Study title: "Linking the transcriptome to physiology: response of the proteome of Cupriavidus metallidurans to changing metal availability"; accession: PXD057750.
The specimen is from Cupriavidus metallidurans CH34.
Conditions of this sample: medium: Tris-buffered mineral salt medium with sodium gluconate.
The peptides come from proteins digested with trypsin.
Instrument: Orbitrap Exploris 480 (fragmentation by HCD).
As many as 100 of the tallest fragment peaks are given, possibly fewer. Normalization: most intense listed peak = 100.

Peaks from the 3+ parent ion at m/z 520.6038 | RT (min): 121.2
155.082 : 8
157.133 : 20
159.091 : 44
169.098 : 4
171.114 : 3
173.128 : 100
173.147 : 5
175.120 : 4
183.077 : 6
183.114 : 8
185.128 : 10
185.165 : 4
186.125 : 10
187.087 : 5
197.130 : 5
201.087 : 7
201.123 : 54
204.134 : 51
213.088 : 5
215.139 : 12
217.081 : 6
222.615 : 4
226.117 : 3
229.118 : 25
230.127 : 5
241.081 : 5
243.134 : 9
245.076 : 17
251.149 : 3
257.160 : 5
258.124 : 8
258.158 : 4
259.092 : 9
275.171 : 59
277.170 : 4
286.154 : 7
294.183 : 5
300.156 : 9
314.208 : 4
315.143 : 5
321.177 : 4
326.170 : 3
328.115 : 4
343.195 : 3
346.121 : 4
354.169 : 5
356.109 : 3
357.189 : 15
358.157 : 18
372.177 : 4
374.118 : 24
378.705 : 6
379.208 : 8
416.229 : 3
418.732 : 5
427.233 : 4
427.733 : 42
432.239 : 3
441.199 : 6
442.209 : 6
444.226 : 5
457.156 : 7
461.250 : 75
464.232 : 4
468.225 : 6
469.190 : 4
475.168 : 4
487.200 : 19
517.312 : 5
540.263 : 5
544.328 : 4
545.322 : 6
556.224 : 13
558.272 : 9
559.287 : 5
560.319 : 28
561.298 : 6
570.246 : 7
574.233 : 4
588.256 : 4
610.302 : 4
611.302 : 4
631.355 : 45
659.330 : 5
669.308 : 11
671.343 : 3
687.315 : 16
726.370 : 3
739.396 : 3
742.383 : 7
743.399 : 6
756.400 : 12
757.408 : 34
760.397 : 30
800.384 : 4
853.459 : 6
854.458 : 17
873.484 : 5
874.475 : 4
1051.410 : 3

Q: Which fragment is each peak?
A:
y2: 204.134
y3: 275.171
y4: 461.250
y5: 560.319
y6: 631.355
y7: 760.397
y8: 873.484
b2: 201.123
b3: 314.208
b5: 558.272
b6: 687.315
y2-H2O: 186.125
y3-H2O: 257.160
y4-NH3: 444.226
y4-NH3++: 222.615
y7-H2O: 742.383
y12-H2O++: 671.343
b2-H2O: 183.114
b5-H2O: 540.263
b6-H2O: 669.308
a2: 173.128
int AV: 171.114
int EA-H2O: 183.077
int EA: 201.087
int EL-CO: 215.139
int DE-CO: 217.081
int ID: 229.118
int WA-CO: 230.127
int EE-H2O: 241.081
int EL: 243.134
int DE: 245.076
int WA: 258.124
int VW-CO: 258.158
int EE: 259.092
int VW: 286.154
int EAV: 300.156
int WAG: 315.143
int DEE-H2O: 356.109
int AVW: 357.189
int EEL: 372.177
int DEE: 374.118
int IDEE: 487.200
imm(W): 159.091

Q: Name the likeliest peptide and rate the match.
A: TVIDEELEAVWAGK - 0.99

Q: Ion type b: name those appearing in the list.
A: b2, b3, b5 and b6.

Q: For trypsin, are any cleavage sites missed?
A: No missed sites.

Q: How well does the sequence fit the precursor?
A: Since the calculated m/z is 520.6032, the error works out to +1.1 ppm.

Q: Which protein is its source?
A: sn-glycerol-3-phosphate-binding periplasmic protein UgpB (ugpB, Q1LLP2), residues 396 to 409.